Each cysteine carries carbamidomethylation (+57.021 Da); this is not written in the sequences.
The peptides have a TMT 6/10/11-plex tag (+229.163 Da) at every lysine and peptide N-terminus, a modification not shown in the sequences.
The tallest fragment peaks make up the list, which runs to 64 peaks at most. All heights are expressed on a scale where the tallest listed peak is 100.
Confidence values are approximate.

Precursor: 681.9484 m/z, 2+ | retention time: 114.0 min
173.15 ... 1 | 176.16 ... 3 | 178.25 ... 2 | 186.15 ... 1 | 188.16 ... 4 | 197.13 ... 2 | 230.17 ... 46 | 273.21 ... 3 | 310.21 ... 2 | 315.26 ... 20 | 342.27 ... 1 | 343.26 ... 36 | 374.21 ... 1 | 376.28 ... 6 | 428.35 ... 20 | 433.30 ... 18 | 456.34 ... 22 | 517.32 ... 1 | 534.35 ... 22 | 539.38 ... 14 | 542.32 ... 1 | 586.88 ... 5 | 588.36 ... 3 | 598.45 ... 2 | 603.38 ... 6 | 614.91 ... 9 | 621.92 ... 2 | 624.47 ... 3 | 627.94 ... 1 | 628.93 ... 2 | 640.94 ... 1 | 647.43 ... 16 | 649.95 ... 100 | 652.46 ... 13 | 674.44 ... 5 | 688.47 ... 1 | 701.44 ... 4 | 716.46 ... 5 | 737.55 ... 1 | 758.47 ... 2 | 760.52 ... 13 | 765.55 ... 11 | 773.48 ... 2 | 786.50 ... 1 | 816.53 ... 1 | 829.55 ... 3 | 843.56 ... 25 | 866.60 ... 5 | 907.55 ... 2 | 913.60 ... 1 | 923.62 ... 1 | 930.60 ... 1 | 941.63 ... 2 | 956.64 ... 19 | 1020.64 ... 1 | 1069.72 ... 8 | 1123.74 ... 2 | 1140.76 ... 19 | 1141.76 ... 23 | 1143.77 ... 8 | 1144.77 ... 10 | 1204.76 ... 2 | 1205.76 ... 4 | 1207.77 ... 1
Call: LIM[Oxidation]LLTGK
Chance of being right: 0.99
Modifications: oxidation on M3; Chemical formula: C57[13C]8H117N11[15N]2O15S; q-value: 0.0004; Residues whose order the peaks leave open: none
Peak assignments:
376.28	y1
433.30	y2
534.35	y3
647.43	y4
760.52	y5
907.55	y6
1020.64	y7
343.26	b1
456.34	b2
603.38	b3
716.46	b4
829.55	b5
930.60	b6
517.32	y3-NH3
843.56	y6-CH4SO
956.64	y7-CH4SO
539.38	b3-CH4SO
652.46	b4-CH4SO
765.55	b5-CH4SO
866.60	b6-CH4SO
923.62	b7-CH4SO
315.26	a1
428.35	a2
688.47	a4
649.95	precursor-CH4SO++
374.21	internal-IM[Oxidation]L
230.17	tag ion

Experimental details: Taxonomy: Desulfitobacterium hafniense DCB-2. Recorded for this sample: strain: DCB-2; material: cells; extract: OFF-Gel peptide fraction; fraction: 12. Protein cleavage by trypsin. How were the spectra acquired? On Orbitrap Fusion Lumos, using HCD.